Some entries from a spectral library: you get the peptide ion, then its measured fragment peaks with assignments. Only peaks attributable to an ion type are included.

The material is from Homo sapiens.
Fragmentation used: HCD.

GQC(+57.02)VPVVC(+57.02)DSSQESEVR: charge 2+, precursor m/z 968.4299
    133.04 : 8.6 "imm(C(cam))"
    169.06 : 4.3 "b2-NH3"
    175.12 : 5.1 "y1"
    186.09 : 17.4 "b2"
    232.11 : 14.3 "internal C(+57.02)V-CO"
    260.11 : 4.5 "internal C(+57.02)V"
    274.19 : 7.3 "y2"
    346.12 : 73.6 "b3"
    417.19 : 6.3 "a4"
    445.19 : 14.7 "b4"
    490.27 : 4.1 "y4"
    746.34 : 20.5 "y13^2"
    746.84 : 24.3 "y13^2 iso1"
    921.42 : 16.3 "y8"
    1196.48 : 30.5 "y10"
    1491.67 : 100.0 "y13"
Certainty: 99%